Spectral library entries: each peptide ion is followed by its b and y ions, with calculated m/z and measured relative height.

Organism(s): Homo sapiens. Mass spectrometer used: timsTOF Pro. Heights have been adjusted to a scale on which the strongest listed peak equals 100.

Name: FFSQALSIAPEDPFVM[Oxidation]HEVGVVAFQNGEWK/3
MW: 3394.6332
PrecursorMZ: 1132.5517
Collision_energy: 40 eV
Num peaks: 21
295.144 12 b_2
510.235 41 b_4
581.272 90 b_5
667.349 48 y_12 2+
694.356 86 b_6
761.358 77 y_6
781.388 31 b_7
894.472 75 b_8
965.509 71 b_9
979.463 89 y_8
1045.512 82 y_18 2+
1081.517 35 b_19 2+
1209.096 45 b_22 2+
1216.073 67 y_21 2+
1234.621 25 y_11
1251.592 70 y_22 2+
1306.631 58 b_12
1308.134 75 y_23 2+
1333.690 58 y_12
1351.650 73 y_24 2+
1443.710 100 y_26 2+

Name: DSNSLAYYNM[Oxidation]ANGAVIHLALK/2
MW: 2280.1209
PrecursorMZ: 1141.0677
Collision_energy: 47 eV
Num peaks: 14
260.197 76 y_2
331.234 100 y_3
404.141 71 b_4
444.318 82 y_4
581.377 83 y_5
588.262 90 b_6
694.461 92 y_6
751.326 47 b_7
864.567 47 y_8
914.389 60 b_8
1035.631 78 y_10
1246.505 40 b_11
1367.746 31 y_13
1693.873 38 y_15

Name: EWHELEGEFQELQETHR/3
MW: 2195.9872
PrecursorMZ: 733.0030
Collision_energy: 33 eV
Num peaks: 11
312.178 32 y_2
392.209 59 y_6 2+
413.226 100 y_3
542.268 34 y_4
670.327 91 y_5
783.411 26 y_6
808.389 36 y_13 2+
872.910 87 y_14 2+
912.453 76 y_7
1010.421 63 b_8
1414.591 32 b_11

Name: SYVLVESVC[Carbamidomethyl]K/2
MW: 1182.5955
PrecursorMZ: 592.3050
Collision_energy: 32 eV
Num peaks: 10
251.103 77 b_2
307.143 62 y_2
350.171 81 b_3
406.212 51 y_3
493.244 28 y_4
622.286 54 y_5
721.355 100 y_6
778.398 16 b_7
834.439 53 y_7
933.507 17 y_8

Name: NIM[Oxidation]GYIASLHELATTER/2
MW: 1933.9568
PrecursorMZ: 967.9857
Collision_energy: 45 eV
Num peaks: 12
228.134 89 b_2
375.170 100 b_3
405.209 32 y_3
432.191 85 b_4
506.257 55 y_4
577.294 82 y_5
595.254 58 b_5
690.378 81 y_6
708.339 85 b_6
819.421 54 y_7
956.480 89 y_8
1227.633 15 y_11

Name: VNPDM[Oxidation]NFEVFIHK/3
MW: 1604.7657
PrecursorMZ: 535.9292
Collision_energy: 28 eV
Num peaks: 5
284.172 72 y_2
544.324 100 y_4
643.393 86 y_5
696.834 80 y_11 2+
772.435 80 y_6

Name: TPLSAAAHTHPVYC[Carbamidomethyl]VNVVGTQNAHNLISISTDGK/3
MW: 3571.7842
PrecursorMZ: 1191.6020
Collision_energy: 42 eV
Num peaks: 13
507.241 66 y_5
707.357 46 y_7
749.394 58 b_8
820.441 100 y_8
850.442 80 b_9
909.951 90 b_17 2+
933.525 80 y_9
959.486 20 b_18 2+
987.501 20 b_10
1038.520 40 b_20 2+
1183.622 90 b_12
1195.089 22 b_23 2+
1433.724 20 b_27 2+

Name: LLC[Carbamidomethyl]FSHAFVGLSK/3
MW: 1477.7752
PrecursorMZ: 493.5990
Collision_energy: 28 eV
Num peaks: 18
234.145 46 y_2
404.250 40 y_4
415.205 13 b_7 2+
429.745 40 y_8 2+
473.261 100 y_9 2+
503.319 55 y_5
546.795 59 y_10 2+
626.811 66 y_11 2+
650.387 18 y_6
666.842 39 b_12 2+
683.353 36 y_12 2+
721.424 34 y_7
758.365 15 b_6
858.483 26 y_8
945.515 22 y_9
1092.584 49 y_10
1132.561 7 b_10
1252.614 17 y_11

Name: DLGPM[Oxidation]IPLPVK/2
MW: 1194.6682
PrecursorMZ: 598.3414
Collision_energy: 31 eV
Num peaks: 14
229.118 21 b_2
246.181 18 y_2
286.140 7 b_3
343.234 100 y_3
456.318 46 y_4
530.228 26 b_5
553.371 82 y_5
643.312 16 b_6
666.455 43 y_6
740.365 28 b_7
813.490 35 y_7
853.449 17 b_8
910.543 86 y_8
967.565 40 y_9

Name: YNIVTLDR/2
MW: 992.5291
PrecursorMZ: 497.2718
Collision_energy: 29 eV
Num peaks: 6
278.114 100 b_2
403.230 61 y_3
504.278 40 y_4
603.346 52 y_5
716.430 30 y_6
830.473 49 y_7